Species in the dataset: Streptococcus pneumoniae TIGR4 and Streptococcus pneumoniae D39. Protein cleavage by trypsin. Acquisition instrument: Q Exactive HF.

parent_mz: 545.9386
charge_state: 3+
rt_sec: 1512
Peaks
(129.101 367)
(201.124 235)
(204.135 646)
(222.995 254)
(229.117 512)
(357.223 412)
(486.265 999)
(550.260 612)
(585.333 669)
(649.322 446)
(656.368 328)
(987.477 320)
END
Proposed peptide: KKAEQTDDAVEVM[Oxidation]R [90%]
Mods: oxidation on M13; Chemical formula: C66H114N20O26S; Theoretical neutral mass: 1634.7934 Da; Intensity explained: 84%; Backbone bonds with an ion: 4 of 13; Source protein: DhaL domain-containing protein (SP_0443, A0A0H2UNS2); Protein's organism: Streptococcus pneumoniae; Measured neutral mass: 1634.794 Da; Order not shown by the fragments: A3-Q5, T6-A9, E11-R14
Identified fragments: 486.27 = y4-CH4SO, 585.33 = b5, 550.26 = y4, 229.12 = VE internal, 649.32 = y5, 357.22 = y3-CH4SO, 129.10 = b2++, 656.37 = y6-CH4SO, 987.48 = b9, 201.12 = VE-CO internal